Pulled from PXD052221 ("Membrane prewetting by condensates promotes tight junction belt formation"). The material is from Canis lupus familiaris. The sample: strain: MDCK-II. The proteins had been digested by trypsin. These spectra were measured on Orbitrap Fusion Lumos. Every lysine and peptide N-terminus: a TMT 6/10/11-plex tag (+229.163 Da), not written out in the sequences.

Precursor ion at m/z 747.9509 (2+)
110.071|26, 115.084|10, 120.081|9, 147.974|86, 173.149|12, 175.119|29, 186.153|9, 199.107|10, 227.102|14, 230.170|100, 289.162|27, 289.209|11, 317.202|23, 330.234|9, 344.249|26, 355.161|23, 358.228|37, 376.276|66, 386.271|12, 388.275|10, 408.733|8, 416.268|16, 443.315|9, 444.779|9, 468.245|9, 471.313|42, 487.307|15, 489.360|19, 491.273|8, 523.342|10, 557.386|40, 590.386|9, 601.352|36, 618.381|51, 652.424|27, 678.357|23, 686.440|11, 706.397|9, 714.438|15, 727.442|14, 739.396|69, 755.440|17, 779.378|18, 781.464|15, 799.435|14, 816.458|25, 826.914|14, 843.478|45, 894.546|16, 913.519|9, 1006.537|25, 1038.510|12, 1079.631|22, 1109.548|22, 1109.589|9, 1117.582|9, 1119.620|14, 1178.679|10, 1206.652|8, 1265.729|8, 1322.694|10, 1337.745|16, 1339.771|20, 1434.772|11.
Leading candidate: SVANLEYLK
Certainty: very strong, 99%
Mods: only the fixed ones | Chemical formula: C63[13C]8H117N13[15N]2O19 | Intensity explained: 36% | Cleavages seen: 8 of 8 | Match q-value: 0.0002
Interpreted peaks:
230.170: intact tag
289.209: a1
317.202: b1
376.276: y1
388.275: a2
416.268: b2
487.307: b3
489.360: y2
601.352: b4
652.424: y3
686.440: a5
714.438: b5
781.464: y4
843.478: b6
894.546: y5
1006.537: b7
1079.631: y7
1119.620: b8
1178.679: y8